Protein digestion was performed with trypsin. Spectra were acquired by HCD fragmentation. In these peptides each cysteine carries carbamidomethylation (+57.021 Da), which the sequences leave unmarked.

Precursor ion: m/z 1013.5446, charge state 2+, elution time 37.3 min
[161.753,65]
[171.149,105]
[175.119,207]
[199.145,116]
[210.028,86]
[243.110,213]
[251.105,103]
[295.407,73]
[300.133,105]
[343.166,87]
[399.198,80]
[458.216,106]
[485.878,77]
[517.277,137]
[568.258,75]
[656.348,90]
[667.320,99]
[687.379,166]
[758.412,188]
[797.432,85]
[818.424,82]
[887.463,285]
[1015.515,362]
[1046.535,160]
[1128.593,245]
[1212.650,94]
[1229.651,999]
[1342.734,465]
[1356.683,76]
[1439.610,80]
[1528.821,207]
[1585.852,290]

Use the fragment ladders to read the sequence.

Neutral mass 2025.075 Da (precursor m/z 1013.5446, 2+).

Take water plus a proton (19.018) as the start and read the y series from the C-terminus:
y1 175.119: +156.101 = R
y? 517.277: +342.158 = residues left unassigned
y? 687.379: +170.102 = a gap that may be A + V, or G + L/I (this step gives no order)
y? 758.412: +71.033 = A
y? 887.463: +129.051 = E
y? 1015.515: +128.052 = Q
y? 1128.593: +113.078 = L/I
y? 1229.651: +101.058 = T
y? 1342.734: +113.083 = L/I
y? 1528.821: +186.087 = W
y? 1585.852: +57.031 = G
MH+ exceeds the last y ion by 440.23, corresponding to residues left unassigned

b series, reading in from the N-terminus, initial value a proton (1.007):
b2 199.145: +198.138 = maybe V + V
b? 797.432: +598.287 = residues left unassigned

From b 199.145, y 1585.852 and the neutral mass: 242.09 = a gap that may be N + Q (this step gives no order)

These steps get as far as <gap 198.138><gap 242.09>GWLTLQEA<gap 170.102><gap 342.158>R, leaving the gaps open. L stands for leucine or isoleucine, which have the same mass.

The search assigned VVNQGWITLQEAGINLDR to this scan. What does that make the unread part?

The gap of 198.138 is VV, calculated 198.137.
The gap of 242.09 is NQ, calculated 242.102.
The gap of 170.102 is GI, calculated 170.106.
The gap of 342.158 is NLD, calculated 342.154.
The peptide's calculated mass is 2025.064 Da.

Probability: 99%
Peak assignments: 1229.65 = y11 | 1342.73 = y12 | 1015.52 = y9 | 1585.85 = y14 | 887.46 = y8 | 1128.59 = y10 | 243.11 = int NQ | 1528.82 = y13 | 175.12 = y1 | 758.41 = y7 | 687.38 = y6 | 517.28 = y4 | 199.15 = b2 | 171.15 = a2 | 300.13 = int NQG | 667.32 = b6-NH3 | 797.43 = b7 | 399.20 = int VNQG